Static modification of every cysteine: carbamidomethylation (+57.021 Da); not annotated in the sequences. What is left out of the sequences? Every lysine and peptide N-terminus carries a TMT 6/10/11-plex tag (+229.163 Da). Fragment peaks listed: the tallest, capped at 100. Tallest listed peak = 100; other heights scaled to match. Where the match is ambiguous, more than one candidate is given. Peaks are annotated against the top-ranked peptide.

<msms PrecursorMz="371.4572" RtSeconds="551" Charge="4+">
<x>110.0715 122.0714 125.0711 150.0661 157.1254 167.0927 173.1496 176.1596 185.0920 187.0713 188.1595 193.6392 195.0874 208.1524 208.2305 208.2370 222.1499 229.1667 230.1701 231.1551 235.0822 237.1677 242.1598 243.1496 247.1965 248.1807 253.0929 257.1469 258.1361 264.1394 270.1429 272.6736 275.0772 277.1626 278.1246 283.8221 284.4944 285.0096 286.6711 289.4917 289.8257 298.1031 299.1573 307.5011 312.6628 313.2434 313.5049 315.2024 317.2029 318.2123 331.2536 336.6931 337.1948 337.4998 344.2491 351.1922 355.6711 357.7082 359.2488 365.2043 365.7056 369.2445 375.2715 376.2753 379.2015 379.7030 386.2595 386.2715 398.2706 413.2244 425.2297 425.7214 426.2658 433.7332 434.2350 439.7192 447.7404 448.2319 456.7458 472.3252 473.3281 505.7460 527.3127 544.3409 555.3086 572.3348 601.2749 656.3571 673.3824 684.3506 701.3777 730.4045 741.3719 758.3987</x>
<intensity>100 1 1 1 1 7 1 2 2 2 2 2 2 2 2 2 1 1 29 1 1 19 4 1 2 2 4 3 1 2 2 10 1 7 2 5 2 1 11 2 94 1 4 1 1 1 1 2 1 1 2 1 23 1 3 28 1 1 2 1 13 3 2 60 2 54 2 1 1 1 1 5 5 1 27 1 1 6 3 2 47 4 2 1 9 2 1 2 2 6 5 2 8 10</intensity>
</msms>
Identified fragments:
ion	m/z
imm(H)	110.0715
int GH-CO	167.0927
int GE	187.0713
b1^2	193.6392
int GH	195.0874
b2^2	222.1499
tag ion	230.1701
y2^2	237.1677
int HD	253.0929
b3^2	286.6711
b6^3	299.1573
b7^3	337.4998
b4^2	351.1922
y1-NH3	359.2488
y1	376.2753
b5^2	379.7030
b1	386.2715
b2-NH3	426.2658
b6-NH3^2	439.7192
b6^2	448.2319
y2	473.3281
b7^2	505.7460
a3	544.3409
b3-NH3	555.3086
b3	572.3348
a4	673.3824
b4-NH3	684.3506
b4	701.3777
a5	730.4045
b5-NH3	741.3719
b5	758.3987
Best match: RGEEGHDPK, probability 99%
Formula: C57[13C]8H105N17[15N]2O20; Monoisotopic mass: 1481.7992 Da; Bonds covered: 8 of 8; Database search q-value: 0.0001; From protein: Heterogeneous nuclear ribonucleoprotein A3 (HNRNPA3, P51991); Residues: 21-29; Order not fixed by the main ion series: none

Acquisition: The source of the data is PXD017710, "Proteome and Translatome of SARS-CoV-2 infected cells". Organism: Homo sapiens. Sample conditions: run type: fraction series; material: cells; fraction: 1. Digestion was done with trypsin. The peptide ions were fragmented by HCD; the mass spectrometer was Q Exactive HF.